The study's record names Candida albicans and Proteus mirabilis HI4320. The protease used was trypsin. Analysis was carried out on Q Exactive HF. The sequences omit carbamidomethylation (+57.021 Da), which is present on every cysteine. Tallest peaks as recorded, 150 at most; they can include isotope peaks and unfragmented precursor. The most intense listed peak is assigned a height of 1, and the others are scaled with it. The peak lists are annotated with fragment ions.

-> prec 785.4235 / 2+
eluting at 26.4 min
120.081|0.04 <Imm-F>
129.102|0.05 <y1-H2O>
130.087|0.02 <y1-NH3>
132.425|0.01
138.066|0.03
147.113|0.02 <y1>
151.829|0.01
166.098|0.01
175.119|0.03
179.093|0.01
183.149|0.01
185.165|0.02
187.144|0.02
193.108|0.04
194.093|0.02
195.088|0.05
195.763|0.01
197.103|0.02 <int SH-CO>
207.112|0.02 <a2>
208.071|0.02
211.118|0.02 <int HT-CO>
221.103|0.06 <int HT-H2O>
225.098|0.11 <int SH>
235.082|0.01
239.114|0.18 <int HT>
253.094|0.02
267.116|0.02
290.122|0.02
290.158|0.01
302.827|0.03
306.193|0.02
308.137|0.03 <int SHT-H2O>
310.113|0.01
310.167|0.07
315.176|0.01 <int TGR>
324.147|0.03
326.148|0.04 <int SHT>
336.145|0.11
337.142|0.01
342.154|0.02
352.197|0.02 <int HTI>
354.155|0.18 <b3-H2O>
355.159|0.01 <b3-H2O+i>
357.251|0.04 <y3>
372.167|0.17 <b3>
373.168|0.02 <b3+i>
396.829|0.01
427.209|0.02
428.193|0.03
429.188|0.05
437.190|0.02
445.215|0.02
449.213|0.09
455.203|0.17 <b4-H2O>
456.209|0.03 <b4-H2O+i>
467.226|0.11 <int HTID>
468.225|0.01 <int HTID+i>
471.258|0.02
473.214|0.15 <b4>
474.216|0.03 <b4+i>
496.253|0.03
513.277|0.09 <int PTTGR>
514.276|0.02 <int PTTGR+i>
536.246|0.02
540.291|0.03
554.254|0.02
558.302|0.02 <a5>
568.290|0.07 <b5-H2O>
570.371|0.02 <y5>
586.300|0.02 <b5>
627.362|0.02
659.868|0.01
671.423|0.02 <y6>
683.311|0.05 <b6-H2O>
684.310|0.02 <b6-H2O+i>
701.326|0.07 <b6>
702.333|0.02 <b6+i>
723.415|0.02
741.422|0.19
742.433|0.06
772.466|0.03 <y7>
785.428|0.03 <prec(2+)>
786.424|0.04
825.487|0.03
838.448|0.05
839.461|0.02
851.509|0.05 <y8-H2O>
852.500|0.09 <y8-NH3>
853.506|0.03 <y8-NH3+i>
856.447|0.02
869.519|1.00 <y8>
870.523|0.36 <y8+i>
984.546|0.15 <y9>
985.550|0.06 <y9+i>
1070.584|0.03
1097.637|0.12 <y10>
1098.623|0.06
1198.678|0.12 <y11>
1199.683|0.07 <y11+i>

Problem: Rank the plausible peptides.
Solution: FSHTIDPTTGRPIK
Confidence: 99%
Also possible: none close